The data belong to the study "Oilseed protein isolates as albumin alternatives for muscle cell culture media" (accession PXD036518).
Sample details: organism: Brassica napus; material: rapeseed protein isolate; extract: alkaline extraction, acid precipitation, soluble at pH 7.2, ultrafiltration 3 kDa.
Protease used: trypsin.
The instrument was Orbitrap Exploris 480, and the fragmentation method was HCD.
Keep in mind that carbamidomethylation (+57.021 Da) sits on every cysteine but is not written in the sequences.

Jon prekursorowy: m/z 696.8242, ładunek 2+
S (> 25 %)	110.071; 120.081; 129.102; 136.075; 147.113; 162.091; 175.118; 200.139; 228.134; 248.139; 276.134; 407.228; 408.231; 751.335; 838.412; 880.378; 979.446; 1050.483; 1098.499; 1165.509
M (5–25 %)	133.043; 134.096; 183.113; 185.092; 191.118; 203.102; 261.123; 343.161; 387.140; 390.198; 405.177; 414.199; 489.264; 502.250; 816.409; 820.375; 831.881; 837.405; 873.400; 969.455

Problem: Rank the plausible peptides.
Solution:
  NLDAVEGNEFER (confidence 99%)

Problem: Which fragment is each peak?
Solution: y1 (175.12); y6 (751.34); y7 (880.38); y8 (979.45); y9 (1050.48); y10 (1165.51); b2 (228.13); b3 (343.16); b4 (414.20); a2 (200.14); F immonium (120.08)

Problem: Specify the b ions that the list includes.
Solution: b2, b3 and b4.

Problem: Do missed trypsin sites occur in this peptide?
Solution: No, none.